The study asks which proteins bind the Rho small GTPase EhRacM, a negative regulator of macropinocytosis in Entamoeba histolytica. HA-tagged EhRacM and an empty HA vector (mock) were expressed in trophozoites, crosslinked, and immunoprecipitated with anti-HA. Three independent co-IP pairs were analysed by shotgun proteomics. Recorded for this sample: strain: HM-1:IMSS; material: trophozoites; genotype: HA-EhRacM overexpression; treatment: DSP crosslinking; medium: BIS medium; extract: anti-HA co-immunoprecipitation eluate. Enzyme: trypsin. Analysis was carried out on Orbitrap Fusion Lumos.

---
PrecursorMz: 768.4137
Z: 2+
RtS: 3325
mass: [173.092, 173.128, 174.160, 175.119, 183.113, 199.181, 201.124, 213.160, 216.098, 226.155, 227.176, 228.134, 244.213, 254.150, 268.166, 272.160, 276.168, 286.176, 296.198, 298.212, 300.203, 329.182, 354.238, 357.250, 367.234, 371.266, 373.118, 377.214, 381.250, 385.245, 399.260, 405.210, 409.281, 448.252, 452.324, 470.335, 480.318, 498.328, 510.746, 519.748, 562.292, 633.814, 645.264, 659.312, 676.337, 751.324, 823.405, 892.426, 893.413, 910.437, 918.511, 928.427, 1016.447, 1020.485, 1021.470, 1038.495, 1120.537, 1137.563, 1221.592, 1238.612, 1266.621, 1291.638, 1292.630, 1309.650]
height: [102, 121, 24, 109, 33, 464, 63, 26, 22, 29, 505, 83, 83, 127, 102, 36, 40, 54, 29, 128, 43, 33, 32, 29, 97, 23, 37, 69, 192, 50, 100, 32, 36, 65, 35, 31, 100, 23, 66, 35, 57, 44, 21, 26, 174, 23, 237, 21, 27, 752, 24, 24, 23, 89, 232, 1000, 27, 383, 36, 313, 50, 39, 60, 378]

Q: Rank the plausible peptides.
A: LLATVQSFNNATTR (confident, 99%)

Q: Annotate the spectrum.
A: y9 = 1038.50, y8 = 910.44, b2 = 227.18, a2 = 199.18, y10 = 1137.56, y12 = 1309.65, y11 = 1238.61, y7 = 823.41, y9-NH3 = 1021.47, b4-H2O = 381.25, y6 = 676.34, b3 = 298.21, int. ATV-H2O = 254.15, int. TV-CO = 173.13, y1 = 175.12, int. AT = 173.09, int. LAT-H2O = 268.17, b5-H2O = 480.32, b4 = 399.26, y9-H2O = 1020.49, int. VQ = 228.13, y3 = 377.21, y9-H2O^2 = 510.75, y4 = 448.25, int. TV = 201.12, y12-NH3 = 1292.63, y5 = 562.29, int. LAT = 286.18, int. LATV = 385.25, y2 = 276.17, y12-H2O = 1291.64, int. ATV = 272.16, y11-NH3 = 1221.59, y9^2 = 519.75, int. TV-H2O = 183.11, int. TVQ = 329.18, a5 = 470.34, y10-NH3 = 1120.54, y8-NH3 = 893.41, y6-NH3 = 659.31, a4 = 371.27, b5 = 498.33, int. QS = 216.10, y8-H2O = 892.43

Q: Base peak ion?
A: m/z 1038.495 is y9: the last 9 residues (QSFNNATTR), charge 1+.

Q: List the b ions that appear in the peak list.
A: b2, b3, b4 and b5.

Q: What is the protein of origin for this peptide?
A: tyrosine--tRNA ligase (EHI_009240, C4LZ12), residues 356 to 369.

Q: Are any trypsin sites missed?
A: No site was missed.